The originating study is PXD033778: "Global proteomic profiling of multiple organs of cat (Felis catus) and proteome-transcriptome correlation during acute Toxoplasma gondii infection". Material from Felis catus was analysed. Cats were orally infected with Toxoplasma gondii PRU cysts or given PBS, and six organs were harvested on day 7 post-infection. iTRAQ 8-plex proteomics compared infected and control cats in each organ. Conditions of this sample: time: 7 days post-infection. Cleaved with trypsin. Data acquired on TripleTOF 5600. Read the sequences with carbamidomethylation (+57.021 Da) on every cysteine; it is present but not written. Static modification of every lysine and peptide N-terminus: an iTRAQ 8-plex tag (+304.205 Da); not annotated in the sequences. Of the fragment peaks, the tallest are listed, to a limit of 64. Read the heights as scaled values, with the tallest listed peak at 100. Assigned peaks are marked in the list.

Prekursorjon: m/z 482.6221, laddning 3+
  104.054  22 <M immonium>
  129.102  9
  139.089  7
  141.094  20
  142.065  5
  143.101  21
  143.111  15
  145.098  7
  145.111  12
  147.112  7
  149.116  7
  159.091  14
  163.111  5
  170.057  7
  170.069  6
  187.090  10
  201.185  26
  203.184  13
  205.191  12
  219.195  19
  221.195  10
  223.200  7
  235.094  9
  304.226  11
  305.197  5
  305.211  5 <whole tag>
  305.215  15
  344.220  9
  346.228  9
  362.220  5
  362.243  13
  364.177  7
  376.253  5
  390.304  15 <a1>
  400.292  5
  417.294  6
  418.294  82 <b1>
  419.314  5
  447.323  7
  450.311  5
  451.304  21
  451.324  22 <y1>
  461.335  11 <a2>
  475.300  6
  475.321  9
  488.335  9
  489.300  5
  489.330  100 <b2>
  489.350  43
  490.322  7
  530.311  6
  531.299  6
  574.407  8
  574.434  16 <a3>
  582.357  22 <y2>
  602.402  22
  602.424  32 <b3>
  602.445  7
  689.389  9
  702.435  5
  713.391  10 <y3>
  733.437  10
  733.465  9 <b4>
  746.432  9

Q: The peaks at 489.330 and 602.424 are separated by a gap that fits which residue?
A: The residue matching the gap of 113.094 is leucine or isoleucine (L/I), residue mass 113.084.

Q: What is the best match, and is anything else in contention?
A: LAIMMMK (confidence 98%)

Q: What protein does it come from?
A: Pescadillo homolog (PES1, A0ABI7ZVT4), residues 534 to 540.

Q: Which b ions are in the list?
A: b1, b2, b3 and b4.

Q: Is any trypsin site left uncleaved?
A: None.